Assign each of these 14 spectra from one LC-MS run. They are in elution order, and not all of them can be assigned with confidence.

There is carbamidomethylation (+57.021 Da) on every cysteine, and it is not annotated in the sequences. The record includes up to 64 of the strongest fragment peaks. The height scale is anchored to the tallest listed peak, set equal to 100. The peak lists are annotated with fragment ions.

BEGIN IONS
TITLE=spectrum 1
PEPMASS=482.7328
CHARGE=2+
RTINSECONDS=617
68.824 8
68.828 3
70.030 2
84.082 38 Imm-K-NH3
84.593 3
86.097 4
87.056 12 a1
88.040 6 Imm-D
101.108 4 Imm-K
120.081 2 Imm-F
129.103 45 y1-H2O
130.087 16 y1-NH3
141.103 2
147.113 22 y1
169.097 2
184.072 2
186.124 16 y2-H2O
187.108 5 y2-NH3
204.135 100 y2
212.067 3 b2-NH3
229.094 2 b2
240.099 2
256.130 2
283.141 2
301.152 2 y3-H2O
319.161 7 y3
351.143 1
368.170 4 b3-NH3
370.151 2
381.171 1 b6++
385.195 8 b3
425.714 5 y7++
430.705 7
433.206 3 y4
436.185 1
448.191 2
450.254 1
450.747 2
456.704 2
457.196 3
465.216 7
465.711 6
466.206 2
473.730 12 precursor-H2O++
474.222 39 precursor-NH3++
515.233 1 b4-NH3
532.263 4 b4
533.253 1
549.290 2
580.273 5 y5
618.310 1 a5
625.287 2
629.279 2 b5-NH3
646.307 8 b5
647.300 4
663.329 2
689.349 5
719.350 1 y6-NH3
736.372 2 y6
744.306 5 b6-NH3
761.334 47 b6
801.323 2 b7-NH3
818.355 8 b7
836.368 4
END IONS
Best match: NNRFNDGK, probability 0.99

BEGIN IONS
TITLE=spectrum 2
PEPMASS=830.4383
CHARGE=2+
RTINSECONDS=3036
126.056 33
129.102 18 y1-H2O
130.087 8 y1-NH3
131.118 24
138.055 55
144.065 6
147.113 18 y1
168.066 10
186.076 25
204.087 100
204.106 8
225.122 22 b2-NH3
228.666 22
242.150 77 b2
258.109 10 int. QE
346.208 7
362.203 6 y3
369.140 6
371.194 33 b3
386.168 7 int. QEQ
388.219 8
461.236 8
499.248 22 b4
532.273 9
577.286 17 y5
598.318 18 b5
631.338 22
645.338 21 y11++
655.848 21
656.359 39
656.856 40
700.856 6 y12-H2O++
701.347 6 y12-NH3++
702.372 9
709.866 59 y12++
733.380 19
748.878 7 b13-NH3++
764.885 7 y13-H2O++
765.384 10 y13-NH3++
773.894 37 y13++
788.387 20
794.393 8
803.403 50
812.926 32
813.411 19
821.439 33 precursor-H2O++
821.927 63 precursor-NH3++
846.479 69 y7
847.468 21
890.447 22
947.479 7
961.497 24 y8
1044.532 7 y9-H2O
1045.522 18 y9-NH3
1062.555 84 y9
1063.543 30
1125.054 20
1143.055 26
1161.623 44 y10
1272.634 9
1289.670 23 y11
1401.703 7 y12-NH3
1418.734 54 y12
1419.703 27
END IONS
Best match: LQEQVTDLRSQNTK, probability 0.99

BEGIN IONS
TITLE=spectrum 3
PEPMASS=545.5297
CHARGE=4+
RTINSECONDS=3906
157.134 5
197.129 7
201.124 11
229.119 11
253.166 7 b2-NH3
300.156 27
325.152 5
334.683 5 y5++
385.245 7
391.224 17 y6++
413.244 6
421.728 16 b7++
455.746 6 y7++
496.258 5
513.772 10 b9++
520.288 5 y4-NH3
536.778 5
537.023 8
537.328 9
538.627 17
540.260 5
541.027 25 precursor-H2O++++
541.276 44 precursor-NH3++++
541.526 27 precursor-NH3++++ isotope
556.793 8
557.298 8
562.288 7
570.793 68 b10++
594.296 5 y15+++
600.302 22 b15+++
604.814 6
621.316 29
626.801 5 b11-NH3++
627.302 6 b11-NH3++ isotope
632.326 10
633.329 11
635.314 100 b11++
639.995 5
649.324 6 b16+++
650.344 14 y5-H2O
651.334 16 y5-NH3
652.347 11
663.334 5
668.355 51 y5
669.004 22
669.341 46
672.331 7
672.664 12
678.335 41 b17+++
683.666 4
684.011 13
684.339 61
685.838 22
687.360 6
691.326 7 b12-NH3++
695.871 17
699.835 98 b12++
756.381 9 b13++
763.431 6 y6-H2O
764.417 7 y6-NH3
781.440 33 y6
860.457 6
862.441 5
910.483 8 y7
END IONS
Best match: IRETGERPSNEEIMRFSK, probability 0.99

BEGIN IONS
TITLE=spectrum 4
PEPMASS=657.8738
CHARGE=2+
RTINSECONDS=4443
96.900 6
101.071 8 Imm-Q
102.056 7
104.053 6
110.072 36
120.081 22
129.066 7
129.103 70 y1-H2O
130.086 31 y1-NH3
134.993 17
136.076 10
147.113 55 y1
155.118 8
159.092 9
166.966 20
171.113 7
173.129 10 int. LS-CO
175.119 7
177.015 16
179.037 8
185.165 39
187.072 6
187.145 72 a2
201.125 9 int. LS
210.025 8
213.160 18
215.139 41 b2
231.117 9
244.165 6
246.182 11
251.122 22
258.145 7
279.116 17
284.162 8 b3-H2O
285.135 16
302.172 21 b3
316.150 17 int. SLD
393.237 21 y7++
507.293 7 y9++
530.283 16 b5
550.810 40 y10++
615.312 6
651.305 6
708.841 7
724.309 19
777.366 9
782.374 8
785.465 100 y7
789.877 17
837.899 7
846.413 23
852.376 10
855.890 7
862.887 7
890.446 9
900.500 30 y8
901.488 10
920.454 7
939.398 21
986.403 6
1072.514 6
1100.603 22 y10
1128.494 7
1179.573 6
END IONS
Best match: TLSLDPSGRQLK, probability 0.90

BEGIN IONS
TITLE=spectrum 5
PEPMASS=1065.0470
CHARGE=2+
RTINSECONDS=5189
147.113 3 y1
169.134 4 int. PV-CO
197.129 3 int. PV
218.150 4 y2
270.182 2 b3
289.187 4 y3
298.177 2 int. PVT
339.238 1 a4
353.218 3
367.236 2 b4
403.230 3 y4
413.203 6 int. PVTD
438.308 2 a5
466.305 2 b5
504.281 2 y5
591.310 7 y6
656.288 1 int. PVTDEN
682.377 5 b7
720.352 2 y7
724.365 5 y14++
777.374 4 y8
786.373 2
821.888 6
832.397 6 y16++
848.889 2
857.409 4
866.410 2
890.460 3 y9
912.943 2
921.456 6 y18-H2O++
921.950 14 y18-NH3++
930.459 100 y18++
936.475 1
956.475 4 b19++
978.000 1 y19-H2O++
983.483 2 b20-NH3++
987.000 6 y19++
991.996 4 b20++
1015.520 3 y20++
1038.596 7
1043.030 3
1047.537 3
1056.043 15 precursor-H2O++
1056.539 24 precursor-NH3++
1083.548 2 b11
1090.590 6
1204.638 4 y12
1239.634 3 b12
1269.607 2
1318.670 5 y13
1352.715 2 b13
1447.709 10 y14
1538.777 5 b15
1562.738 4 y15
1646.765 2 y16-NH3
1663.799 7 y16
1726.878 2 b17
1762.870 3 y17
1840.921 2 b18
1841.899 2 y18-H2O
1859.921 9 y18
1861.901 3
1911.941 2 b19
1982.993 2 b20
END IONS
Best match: VGIPVTDENGTRLGESTNAAK, probability 0.99

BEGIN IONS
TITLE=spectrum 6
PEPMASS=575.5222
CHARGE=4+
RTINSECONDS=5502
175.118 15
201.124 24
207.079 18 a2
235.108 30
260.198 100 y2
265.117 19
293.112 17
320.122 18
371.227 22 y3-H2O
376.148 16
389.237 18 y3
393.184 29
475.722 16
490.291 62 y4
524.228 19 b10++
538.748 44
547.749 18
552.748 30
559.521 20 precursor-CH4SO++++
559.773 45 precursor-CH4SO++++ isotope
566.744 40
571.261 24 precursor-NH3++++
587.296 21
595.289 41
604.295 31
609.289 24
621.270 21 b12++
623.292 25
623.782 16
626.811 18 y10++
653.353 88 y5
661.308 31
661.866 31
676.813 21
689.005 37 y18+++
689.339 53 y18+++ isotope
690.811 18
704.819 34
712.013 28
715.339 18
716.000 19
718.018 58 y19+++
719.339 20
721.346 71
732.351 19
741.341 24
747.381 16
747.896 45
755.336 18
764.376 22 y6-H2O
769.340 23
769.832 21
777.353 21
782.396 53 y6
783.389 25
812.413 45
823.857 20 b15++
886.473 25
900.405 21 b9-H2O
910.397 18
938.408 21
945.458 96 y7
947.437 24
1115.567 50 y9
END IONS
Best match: M(+15.99)SGNGRELGEHGLYEYTELK, probability 0.99

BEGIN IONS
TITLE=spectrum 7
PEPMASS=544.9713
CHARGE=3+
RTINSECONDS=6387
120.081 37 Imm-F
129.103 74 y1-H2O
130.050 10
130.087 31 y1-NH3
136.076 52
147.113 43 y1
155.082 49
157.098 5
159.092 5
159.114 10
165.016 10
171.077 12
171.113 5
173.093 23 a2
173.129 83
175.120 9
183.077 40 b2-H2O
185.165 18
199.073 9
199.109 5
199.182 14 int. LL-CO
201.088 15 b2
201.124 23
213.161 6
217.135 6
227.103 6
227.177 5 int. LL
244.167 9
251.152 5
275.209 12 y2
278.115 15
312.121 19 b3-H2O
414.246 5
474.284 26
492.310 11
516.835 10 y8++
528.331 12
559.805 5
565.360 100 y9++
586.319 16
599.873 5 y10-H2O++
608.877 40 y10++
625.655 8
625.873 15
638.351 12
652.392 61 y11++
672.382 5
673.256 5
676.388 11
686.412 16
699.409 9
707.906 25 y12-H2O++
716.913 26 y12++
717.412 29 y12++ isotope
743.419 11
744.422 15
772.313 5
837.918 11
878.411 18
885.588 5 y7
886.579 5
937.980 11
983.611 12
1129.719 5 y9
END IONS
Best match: EAESSPFVERLLKK, probability 0.99

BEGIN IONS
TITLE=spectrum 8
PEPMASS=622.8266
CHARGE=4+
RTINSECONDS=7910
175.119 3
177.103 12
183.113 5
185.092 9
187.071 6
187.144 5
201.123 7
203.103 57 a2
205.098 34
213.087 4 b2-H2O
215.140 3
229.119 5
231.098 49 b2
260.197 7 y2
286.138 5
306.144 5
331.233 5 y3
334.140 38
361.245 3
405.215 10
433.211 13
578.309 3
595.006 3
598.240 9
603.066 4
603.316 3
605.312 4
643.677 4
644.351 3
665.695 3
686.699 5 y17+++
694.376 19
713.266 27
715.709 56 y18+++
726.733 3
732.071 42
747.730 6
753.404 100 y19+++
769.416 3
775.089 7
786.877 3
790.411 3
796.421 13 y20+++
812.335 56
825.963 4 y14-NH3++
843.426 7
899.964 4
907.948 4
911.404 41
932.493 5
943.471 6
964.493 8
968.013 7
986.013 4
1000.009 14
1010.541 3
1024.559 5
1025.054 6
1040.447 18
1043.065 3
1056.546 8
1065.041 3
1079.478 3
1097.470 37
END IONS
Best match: TEISEM(+15.99)NRNINRLQAEIEALK, probability 0.90

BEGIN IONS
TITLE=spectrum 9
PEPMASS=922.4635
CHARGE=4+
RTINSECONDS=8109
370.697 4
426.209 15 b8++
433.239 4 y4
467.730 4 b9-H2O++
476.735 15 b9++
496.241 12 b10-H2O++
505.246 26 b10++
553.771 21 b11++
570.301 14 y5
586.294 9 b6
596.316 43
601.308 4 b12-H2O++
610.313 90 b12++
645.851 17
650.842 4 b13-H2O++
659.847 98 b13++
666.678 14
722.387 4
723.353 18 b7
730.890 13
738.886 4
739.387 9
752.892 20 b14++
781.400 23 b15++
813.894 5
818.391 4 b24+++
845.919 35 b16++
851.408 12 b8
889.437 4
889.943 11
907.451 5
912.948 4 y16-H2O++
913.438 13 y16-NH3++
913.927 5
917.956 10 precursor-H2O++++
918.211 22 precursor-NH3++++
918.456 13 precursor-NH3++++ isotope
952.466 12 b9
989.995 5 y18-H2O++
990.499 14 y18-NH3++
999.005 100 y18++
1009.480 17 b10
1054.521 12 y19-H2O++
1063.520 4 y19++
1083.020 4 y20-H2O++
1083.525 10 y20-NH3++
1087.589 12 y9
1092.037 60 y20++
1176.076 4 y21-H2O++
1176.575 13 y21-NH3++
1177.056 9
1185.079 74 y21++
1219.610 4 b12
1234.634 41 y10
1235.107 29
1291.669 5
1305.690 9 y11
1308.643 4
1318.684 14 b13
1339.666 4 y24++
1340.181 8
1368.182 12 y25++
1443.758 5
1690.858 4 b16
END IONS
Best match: SGARVDHQTGPIVWGEPGTNGQHAFYQLIHQGTK, probability 0.90

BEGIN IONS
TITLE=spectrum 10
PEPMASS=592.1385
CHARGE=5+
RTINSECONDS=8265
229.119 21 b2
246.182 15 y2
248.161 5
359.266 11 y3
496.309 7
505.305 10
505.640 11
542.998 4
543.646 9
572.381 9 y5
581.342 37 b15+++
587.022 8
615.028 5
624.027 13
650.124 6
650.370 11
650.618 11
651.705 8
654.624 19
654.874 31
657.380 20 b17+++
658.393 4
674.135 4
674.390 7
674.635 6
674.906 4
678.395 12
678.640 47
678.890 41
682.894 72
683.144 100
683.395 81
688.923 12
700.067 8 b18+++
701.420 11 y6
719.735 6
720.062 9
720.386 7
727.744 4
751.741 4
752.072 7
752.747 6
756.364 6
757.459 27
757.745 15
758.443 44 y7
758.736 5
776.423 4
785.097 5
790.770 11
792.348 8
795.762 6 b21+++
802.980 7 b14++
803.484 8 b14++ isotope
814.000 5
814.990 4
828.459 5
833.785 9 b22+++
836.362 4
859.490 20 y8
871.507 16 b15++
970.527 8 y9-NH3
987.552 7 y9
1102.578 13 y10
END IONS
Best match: DILGDRVKLERPVIHIDQTGENVIVK, probability 0.90

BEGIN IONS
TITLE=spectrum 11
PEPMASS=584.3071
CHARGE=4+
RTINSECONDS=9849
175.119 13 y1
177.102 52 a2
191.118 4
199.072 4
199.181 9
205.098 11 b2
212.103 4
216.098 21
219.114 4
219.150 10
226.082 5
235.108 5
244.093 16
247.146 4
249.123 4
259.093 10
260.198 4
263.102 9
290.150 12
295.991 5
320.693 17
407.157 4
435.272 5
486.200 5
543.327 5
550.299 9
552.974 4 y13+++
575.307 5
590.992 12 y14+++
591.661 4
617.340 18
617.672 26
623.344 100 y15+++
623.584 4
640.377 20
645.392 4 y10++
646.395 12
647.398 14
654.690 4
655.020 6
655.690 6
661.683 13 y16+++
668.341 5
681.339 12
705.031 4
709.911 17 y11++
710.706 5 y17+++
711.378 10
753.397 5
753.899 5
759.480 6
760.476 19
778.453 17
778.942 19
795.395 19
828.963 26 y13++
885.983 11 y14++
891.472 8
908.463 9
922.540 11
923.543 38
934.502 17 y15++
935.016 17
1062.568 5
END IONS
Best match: GFFDPNTHENLTYLQLLRR, probability 0.99

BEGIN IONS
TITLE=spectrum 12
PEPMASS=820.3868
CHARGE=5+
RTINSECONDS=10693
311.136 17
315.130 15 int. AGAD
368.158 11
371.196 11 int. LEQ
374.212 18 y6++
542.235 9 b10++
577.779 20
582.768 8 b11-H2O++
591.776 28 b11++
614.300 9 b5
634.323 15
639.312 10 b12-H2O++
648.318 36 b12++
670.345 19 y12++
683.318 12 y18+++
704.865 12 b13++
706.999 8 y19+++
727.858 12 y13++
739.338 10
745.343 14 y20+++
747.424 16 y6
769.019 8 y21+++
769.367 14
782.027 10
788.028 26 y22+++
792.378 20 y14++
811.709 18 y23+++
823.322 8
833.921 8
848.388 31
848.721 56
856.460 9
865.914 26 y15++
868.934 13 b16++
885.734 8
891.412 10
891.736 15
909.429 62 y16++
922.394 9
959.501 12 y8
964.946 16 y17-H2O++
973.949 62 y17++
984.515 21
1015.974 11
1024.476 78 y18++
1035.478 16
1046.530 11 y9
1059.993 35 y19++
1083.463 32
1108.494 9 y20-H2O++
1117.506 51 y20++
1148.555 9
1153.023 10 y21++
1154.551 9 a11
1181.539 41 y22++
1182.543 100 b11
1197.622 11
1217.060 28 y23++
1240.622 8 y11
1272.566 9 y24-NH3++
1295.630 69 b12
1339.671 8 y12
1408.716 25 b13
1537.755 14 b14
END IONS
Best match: FLSEHPGGEEVLLEQAGADATESFEDVGHSPDAREMLK, probability 0.99

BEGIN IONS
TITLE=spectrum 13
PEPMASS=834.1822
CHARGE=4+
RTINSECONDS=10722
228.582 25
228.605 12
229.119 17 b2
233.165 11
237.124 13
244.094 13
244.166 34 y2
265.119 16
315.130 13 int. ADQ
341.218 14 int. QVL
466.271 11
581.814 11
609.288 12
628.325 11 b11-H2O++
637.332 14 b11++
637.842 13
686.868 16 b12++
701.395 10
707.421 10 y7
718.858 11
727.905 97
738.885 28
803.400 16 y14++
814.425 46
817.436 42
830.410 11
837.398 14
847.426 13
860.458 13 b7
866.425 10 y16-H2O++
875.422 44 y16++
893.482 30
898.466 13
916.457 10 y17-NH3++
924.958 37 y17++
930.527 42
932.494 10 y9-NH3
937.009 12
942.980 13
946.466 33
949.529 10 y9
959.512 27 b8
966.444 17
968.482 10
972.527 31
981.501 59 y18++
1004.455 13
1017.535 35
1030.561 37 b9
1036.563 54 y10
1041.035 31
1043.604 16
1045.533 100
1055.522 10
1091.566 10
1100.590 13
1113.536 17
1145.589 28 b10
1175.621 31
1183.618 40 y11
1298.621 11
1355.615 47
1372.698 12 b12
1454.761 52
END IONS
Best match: VEVFRQTVADQVLVGSYCVFSNQGGLVHPK, probability 0.99

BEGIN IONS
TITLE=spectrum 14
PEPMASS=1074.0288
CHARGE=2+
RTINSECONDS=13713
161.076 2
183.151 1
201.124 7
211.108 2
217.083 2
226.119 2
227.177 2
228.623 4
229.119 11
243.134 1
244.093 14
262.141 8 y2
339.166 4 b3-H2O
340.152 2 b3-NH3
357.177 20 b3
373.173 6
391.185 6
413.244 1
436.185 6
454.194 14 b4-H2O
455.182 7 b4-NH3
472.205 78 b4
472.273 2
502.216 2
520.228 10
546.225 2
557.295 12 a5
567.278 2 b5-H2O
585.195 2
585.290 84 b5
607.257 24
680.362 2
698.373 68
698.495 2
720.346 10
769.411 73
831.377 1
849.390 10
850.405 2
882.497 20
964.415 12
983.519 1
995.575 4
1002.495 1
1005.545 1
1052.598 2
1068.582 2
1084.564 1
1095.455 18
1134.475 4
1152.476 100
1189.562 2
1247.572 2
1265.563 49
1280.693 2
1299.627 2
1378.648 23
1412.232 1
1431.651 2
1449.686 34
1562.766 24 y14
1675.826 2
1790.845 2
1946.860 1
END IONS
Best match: QLDDLKGAFASLSELHCDK, probability 0.60; else anything else, probability 0.40

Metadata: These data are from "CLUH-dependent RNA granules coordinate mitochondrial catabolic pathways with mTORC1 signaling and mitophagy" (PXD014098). Source species: Mus musculus. The study asks how the mRNA-binding protein CLUH organises mitochondrial metabolism in liver cells in response to nutrients. Label-free proteomics compared primary hepatocytes from liver-specific Cluh knockout mice and wild-type littermates, under basal glucose-rich medium and after 2 h of HBSS starvation. The digest was prepared with trypsin. Instrument: Q Exactive (fragmentation by HCD).